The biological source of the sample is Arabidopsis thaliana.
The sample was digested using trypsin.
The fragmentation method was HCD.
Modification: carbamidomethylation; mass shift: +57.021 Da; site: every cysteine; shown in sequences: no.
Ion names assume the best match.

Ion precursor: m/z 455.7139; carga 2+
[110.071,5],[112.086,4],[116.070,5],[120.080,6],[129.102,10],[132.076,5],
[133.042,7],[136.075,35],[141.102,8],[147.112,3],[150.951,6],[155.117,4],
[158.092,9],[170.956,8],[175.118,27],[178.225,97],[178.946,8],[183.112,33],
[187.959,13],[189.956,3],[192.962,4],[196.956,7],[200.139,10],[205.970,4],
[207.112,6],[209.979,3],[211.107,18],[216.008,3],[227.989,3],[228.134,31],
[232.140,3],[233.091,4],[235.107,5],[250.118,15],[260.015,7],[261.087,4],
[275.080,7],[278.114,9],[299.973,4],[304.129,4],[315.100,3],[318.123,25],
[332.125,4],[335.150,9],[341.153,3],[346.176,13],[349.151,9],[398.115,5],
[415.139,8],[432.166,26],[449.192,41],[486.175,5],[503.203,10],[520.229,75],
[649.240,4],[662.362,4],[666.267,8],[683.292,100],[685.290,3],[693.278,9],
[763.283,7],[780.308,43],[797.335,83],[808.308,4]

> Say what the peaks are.
y1 +R = 175.118, y2 +C = 335.150, y3 +N = 449.192, y4 +A = 520.229, y5 +Y = 683.292, y6 +N = 797.335, b2 +IN = 228.134, y1-NH3 = 158.092, y2-NH3 = 318.123, y3-NH3 = 432.166, y4-NH3 = 503.203, y5-NH3 = 666.267, y6-NH3 = 780.308, b2-NH3 = 211.107, a2 = 200.139, internal YA-CO = 207.112, internal YA = 235.107, internal NY-CO = 250.118, internal NC = 275.080, internal NY = 278.114, internal NYA = 349.151, imm(R-NH3) = 112.086, imm(C(cam)) = 133.042, imm(Y) = 136.075

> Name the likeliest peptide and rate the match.
INYANCR
Certainty: high

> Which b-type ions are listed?
b2.